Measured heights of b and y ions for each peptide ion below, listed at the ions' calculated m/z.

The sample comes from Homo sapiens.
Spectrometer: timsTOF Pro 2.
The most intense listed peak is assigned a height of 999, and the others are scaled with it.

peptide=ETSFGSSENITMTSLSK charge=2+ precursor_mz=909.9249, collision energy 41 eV
234.145	575	y2
434.261	555	y4
465.198	432	b4
522.219	587	b5
535.309	999	y5
666.349	404	y6
767.397	686	y7
825.326	285	b8
880.481	658	y8
939.369	476	b9
994.524	297	y9
1052.453	345	b10
1210.598	337	y11
1297.630	523	y12
1354.652	424	y13
1588.752	531	y15

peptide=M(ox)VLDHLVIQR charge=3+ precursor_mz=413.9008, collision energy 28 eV
303.178	359	y2
360.195	690	b3
383.240	698	y6 2+
416.262	999	y3
440.754	906	y7 2+
475.222	532	b4
497.296	629	y8 2+
515.330	856	y4
612.281	451	b5
628.414	544	y5
765.473	401	y6
880.500	582	y7
993.584	501	y8

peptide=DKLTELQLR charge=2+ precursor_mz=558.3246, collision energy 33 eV
244.129	147	b2
357.213	31	b3
416.262	556	y3
458.261	440	b4
529.346	999	y4
658.388	532	y5
759.436	785	y6
828.446	260	b7
872.520	538	y7

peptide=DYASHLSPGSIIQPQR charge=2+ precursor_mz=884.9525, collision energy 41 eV
400.230	572	y3
574.226	557	b5
687.310	999	b6
774.342	911	b7
995.563	448	y9
1082.595	989	y10

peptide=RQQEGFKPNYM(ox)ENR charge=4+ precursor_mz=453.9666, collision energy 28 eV
413.226	999	b3
418.204	878	y3
542.268	543	b4
565.240	741	y4
624.810	692	b10 2+
746.358	472	b6
874.453	220	b7
939.399	505	y7

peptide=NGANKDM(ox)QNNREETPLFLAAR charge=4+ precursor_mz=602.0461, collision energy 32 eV
215.642	916	y4 2+
317.193	781	y3
357.152	550	b4
394.245	999	y7 2+
430.277	472	y4
577.346	569	y5
600.274	592	b6
651.862	781	y11 2+
690.430	583	y6
759.323	699	b13 2+
787.482	319	y7
809.847	643	b14 2+
903.452	319	y15 2+
914.916	680	b16 2+
988.450	611	b17 2+

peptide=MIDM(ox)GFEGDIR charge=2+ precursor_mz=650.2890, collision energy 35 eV
288.203	500	y2
360.159	407	b3
460.251	999	y4
564.216	513	b5
589.294	362	y5
711.284	479	b6
736.362	531	y6
793.384	351	y7
940.419	355	y8
1012.375	238	b9
1055.446	861	y9